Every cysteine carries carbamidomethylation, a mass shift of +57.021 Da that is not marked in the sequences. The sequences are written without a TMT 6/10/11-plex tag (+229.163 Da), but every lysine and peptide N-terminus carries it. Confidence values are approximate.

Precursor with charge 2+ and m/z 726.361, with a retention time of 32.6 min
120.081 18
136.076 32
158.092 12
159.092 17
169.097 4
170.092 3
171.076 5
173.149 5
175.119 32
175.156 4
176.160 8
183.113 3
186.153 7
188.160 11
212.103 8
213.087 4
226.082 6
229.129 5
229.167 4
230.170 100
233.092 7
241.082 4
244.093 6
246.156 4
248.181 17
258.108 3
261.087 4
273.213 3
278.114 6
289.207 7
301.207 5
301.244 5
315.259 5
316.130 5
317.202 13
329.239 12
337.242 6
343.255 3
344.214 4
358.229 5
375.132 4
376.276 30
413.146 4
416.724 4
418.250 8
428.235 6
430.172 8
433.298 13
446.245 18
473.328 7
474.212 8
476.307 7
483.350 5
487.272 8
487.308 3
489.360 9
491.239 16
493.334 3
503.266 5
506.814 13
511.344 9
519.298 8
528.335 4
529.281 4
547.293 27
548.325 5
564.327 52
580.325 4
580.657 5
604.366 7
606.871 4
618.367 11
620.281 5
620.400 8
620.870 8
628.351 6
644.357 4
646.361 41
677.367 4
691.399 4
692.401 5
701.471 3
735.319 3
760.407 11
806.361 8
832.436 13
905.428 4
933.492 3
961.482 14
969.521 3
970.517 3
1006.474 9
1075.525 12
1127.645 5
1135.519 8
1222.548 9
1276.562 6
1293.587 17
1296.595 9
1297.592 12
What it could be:
  SETVWENMAR (99%)
Modifications: only the fixed ones
Elemental formula: C59[13C]4H99N16[15N]O20S
Calculated monoisotopic mass: 1450.7078 Da
Share of listed intensity explained: 45%
Protein: Intraflagellar transport protein 140 homolog (Ift140, F1LY69)
Location: 801-810
Measured neutral mass: 1450.707 Da
Ion assignments: 230.170 is intact tag, 646.361 is b4, 175.119 is y1, 547.293 is b3, 446.245 is b2, 159.092 is W immonium, 491.239 is y4, 961.482 is b6, 832.436 is b5, 317.202 is b1, 1075.525 is b7, 158.092 is y1-NH3, 618.367 is a4, 1006.474 is y8, 519.298 is a3, 474.212 is y4-NH3, 418.250 is a2, 430.172 is internal WEN, 806.361 is y6, 1135.519 is y9, 289.207 is a1, 628.351 is b4-H2O, 428.235 is b2-H2O, 229.129 is y2-NH3, 620.281 is y5, 905.428 is y7, 529.281 is b3-H2O, 246.156 is y2, 375.132 is internal ENM, 933.492 is a6

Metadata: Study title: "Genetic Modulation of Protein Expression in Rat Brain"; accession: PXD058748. Taxon: Rattus norvegicus. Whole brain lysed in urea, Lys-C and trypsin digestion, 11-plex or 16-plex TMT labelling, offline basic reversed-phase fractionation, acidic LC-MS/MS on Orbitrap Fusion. Experimental condition: material: whole brain. The sample was digested using trypsin. Instrument: Orbitrap Fusion, HCD.